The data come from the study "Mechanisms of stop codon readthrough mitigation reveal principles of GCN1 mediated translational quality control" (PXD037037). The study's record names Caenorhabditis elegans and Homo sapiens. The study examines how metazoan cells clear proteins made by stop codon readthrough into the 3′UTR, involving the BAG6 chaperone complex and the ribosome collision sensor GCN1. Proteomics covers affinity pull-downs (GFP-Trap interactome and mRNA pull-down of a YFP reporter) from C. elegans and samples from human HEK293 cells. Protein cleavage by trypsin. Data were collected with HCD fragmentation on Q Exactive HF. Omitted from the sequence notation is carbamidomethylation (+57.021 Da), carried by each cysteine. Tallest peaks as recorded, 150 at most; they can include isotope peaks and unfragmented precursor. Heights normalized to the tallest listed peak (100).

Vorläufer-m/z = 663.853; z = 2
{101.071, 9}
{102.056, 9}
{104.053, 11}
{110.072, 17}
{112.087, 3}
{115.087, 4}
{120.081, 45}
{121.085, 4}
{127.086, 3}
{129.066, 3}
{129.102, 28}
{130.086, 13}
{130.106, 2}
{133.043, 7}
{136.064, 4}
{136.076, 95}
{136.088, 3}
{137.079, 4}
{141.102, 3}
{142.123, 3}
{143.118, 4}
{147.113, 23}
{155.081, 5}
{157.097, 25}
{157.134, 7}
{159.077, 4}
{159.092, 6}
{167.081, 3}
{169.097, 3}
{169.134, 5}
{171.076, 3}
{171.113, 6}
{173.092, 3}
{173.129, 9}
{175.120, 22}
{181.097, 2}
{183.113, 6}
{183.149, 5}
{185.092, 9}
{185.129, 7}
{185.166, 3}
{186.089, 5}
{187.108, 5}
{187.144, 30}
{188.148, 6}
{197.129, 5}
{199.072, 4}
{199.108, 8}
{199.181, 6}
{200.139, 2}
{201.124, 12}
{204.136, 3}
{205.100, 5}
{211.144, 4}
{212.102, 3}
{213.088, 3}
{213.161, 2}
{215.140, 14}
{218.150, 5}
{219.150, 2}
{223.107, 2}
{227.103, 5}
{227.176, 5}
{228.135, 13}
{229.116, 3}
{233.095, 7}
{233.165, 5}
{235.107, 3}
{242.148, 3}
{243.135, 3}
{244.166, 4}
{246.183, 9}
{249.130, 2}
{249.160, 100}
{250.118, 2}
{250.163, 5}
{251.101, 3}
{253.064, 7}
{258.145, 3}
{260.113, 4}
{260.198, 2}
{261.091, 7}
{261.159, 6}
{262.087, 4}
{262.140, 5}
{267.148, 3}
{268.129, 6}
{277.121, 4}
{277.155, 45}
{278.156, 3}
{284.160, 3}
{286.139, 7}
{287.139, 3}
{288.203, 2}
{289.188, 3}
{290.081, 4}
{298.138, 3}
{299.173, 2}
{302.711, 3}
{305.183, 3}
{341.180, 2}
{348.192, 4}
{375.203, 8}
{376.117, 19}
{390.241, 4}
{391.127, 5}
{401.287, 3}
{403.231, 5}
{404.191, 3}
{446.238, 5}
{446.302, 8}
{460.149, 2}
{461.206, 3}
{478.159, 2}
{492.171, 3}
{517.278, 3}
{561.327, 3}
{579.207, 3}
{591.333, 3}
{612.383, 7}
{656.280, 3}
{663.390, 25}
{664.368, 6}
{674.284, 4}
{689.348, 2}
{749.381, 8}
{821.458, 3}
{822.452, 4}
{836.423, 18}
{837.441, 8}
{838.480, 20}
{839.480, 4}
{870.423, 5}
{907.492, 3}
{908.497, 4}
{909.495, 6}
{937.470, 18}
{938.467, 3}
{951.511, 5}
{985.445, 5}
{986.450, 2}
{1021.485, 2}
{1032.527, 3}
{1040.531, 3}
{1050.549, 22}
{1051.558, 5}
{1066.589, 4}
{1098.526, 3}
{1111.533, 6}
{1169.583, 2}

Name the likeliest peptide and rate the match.
YILTSGMDSIVK
Probability correct: 99%

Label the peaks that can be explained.
104.05 [imm. M], 129.10 [y1-H2O], 130.09 [y1-NH3], 130.11 [y1-H2O 13C], 136.08 [imm. Y], 137.08 [imm. Y 13C], 147.11 [y1], 246.18 [y2], 249.16 [a2], 250.16 [a2 13C], 277.16 [b2], 278.16 [b2 13C], 375.20 [y7²⁺], 390.24 [b3], 391.13 [int. SGMD], 446.30 [y4], 561.33 [y5], 749.38 [y7], 836.42 [y8], 937.47 [y9], 938.47 [y9 13C], 1032.53 [y10-H2O], 1050.55 [y10], 1051.56 [y10 13C]

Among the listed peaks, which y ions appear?
y1, y2, y4, y5, y7, y8, y9 and y10.

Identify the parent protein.
Cleavage stimulation factor 50 kDa subunit (cpf-1, Q19864, Caenorhabditis elegans), residues 317 to 328.